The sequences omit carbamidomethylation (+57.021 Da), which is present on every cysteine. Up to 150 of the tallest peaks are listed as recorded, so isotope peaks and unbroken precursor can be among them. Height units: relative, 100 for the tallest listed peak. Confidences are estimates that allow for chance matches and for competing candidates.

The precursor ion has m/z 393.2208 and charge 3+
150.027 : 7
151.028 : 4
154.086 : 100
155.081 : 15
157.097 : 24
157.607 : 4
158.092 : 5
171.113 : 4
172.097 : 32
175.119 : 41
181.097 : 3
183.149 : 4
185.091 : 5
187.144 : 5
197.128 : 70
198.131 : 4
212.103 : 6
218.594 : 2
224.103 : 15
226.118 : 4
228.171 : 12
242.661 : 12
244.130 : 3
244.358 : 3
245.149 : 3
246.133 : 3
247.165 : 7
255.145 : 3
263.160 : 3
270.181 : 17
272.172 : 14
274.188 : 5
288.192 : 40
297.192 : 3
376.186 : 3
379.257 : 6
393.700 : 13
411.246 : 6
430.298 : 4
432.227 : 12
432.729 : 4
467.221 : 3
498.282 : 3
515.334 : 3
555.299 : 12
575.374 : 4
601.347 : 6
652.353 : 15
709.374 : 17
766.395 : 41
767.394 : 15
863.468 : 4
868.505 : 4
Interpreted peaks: 175.12 y1+ +R | 274.19 y2+ +V | 411.25 y3+ +H | 498.28 y4+ +S | 555.30 y5+ +G | 652.35 y6+ +P | 709.37 y7+ +G | 766.40 y8+ +G | 432.23 y9++ +P | 228.17 b2+ +VK | 158.09 y1-NH3+ | 297.19 b3-H2O+ | 212.10 internal-PGG | 432.73 y9++ 13C | 767.39 y8+ 13C
Match: VKSPGGPGSHVR
Confidence in the match: near certain, 99%
Alternatives: none
Theoretical neutral mass: 1176.6364 Da
Mass error: +3.6 ppm
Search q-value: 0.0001
Protein match: Tripartite motif-containing protein 3 (Trim3, Q9R1R2)
Species: Mus musculus
Precursor neutral mass: 1176.641 Da

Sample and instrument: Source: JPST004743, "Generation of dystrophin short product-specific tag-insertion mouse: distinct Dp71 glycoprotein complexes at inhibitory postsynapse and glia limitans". The sample was prepared from Mus musculus. Enzyme: trypsin. Note that the data were acquired on Q Exactive with HCD fragmentation.